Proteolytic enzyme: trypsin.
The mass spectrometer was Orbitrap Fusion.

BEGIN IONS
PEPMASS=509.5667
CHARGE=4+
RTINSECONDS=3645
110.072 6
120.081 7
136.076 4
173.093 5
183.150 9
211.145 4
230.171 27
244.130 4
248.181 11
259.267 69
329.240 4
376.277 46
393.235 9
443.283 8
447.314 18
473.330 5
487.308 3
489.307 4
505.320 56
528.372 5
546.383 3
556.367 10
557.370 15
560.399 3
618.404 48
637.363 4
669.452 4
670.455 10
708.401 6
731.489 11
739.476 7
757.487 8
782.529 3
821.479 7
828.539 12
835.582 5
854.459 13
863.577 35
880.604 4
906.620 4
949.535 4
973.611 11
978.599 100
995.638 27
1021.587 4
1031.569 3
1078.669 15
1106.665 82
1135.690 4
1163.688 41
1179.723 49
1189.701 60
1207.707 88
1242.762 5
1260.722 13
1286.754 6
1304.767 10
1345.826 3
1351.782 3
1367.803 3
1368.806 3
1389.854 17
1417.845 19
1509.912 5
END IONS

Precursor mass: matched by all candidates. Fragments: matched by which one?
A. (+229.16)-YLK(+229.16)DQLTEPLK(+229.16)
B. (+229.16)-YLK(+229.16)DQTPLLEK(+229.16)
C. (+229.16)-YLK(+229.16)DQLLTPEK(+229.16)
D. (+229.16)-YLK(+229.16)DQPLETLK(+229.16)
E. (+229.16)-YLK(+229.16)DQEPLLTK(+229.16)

(B)

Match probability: 0.99
Peak assignments: 978.599 = b4; 1207.707 = b6; 1106.665 = b5; 1189.701 = b6-18; 505.320 = y2; 1179.723 = a6; 618.404 = y3; 376.277 = y1; 863.577 = b3; 230.171 = whole tag; 1417.845 = b8; 1389.854 = a8; 1078.669 = a5; 828.539 = y5; 731.489 = y4; 1304.767 = b7; 393.235 = b1; 183.150 = internal PL-28; 821.479 = b10-18^2; 1286.754 = b7-18; 835.582 = a3; 211.145 = internal PL; 136.076 = imm. Y; 487.308 = y2-18